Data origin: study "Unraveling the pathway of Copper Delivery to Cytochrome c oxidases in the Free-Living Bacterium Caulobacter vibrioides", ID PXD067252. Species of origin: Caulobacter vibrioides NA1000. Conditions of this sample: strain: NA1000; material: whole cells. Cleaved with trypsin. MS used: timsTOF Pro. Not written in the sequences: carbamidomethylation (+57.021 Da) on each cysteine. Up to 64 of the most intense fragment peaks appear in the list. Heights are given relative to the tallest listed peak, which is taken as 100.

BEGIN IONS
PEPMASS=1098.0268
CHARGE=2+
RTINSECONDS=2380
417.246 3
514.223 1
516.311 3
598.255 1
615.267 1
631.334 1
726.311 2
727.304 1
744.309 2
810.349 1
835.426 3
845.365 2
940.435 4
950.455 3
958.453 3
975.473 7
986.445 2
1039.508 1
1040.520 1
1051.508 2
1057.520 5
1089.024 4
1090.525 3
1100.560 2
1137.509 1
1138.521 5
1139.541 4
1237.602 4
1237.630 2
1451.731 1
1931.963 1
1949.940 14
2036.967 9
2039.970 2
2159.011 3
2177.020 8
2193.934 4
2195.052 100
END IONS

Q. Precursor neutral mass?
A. It is 2194.039 Da, since (m/z − 1.00728) × 2 gives that value.

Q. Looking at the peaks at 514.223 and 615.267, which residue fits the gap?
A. They sit 101.044 apart, and that matches threonine (T) (residue mass 101.048).

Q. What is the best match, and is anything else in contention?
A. SASPNGTETLVSTDGFDVELR, probability 99%

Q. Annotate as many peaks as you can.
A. 417.246 (y3), 516.311 (y4), 631.334 (y5), 835.426 (y7), 950.455 (y8), 1051.508 (y9), 1138.521 (y10), 1237.602 (y11), 1451.731 (y13), 1949.940 (y18), 975.473 (y18^2+), 2036.967 (y19), 514.223 (b6), 615.267 (b7), 744.309 (b8), 845.365 (b9), 958.453 (b10), 1057.520 (b11), 1931.963 (y18-18), 598.255 (b7-17), 726.311 (b8-18), 727.304 (b8-17), 940.435 (b10-18), 1039.508 (b11-18), 1089.024 (prec-18^2+), 1040.520 (b11-18 iso1)

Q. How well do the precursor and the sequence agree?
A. Compared with the calculated m/z (1098.0268), the error amounts to 0.0 ppm.

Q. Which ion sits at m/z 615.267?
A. m/z 615.267 corresponds to b7, i.e. the first 7 residues (SASPNGT), charge 1+.

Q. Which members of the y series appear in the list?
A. y3, y4, y5, y7, y8, y9, y10, y11, y13, y18 and y19.